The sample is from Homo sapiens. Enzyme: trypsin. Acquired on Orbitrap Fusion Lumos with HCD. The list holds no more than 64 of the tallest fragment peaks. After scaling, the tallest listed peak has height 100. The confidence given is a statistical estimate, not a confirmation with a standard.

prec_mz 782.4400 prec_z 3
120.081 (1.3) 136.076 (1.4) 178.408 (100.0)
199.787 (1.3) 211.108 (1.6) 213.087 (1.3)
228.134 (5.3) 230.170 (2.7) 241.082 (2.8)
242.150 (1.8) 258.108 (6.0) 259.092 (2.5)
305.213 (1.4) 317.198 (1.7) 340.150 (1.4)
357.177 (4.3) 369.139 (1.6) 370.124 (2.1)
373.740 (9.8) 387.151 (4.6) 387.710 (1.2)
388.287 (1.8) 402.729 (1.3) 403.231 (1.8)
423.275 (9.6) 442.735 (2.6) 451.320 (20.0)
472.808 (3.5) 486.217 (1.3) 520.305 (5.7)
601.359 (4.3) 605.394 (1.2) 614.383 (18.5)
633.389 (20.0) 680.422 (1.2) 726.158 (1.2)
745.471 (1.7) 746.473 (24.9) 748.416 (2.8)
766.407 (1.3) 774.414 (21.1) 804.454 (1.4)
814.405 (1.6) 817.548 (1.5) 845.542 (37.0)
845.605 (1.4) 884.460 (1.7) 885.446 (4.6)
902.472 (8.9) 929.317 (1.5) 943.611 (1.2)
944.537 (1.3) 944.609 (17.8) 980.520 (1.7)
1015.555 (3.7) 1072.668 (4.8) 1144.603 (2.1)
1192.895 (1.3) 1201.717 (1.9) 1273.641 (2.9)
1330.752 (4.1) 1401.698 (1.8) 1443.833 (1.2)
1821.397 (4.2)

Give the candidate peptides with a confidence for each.
- [+304.2071]-SQLLVVQEELQC[+57.0215]YK[+304.2071], 99%

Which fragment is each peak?
  451.32 y1
  614.38 y2
  774.41 y3
  387.71 y3^2
  902.47 y4
  1015.56 y5
  1144.60 y6
  1273.64 y7
  1401.70 y8
  520.31 b2
  633.39 b3
  746.47 b4
  845.54 b5
  944.61 b6
  1072.67 b7
  1201.72 b8
  1330.75 b9
  1443.83 b10
  884.46 y4-18
  885.45 y4-17
  605.39 a3
  817.55 a5
  228.13 int VQ
  241.08 int EE-18
  242.15 int QL
  258.11 int QE
  259.09 int EE
  357.18 int VQE
  369.14 int QEE-18
  387.15 int QEE
  486.22 int VQEE
  136.08 imm. Y
  305.21 cleaved tag

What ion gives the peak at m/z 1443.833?
The signal at m/z 1443.833 is annotated b10: the first 10 residues (SQLLVVQEEL), charge 1+.

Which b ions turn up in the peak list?
b2, b3, b4, b5, b6, b7, b8, b9 and b10.

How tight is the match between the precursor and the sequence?
By calculation the m/z is 782.4392, which means an error of +1.0 ppm.

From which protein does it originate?
RILP-like protein 2 (RILPL2, Q969X0), residues 150 to 163.